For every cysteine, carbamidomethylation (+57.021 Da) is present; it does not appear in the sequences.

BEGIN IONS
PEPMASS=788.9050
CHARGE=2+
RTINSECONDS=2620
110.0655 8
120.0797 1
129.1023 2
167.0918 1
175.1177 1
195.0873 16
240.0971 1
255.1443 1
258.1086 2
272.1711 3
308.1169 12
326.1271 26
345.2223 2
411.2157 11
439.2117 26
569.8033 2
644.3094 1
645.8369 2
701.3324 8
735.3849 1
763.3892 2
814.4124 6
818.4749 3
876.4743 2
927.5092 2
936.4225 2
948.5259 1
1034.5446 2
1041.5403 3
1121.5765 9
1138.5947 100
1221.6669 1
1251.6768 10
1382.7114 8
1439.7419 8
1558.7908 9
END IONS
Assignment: HGMIPNLLGSGNNPR (99%)
Formula: C66H109N23O20S | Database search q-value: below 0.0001 | Protein's organism: Sordaria macrospora | Observed mass: 1575.795 Da | Stretches of unproven order: N6-L7, S10-N13
Identified fragments:
175.1177 y1
272.1711 y2
644.3094 y6
701.3324 y7
814.4124 y8
1041.5403 y10
1138.5947 y11
569.8033 y11^2
1251.6768 y12
1382.7114 y13
1439.7419 y14
195.0873 b2
326.1271 b3
439.2117 b4
763.3892 b7
876.4743 b8
255.1443 y2-17
1121.5765 y11-17
308.1169 b3-18
167.0918 a2
411.2157 a4

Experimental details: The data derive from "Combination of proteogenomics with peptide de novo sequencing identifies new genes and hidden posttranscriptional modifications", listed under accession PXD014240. The sample derives from Sordaria macrospora. Recorded for this sample: strain: R19027 (wild type); genotype: wild type; genome: PRJNA391581; material: mycelium; time: 7 days; medium: BMM liquid medium; method: trypsin digestion, pH 8. Cleavage enzyme: trypsin.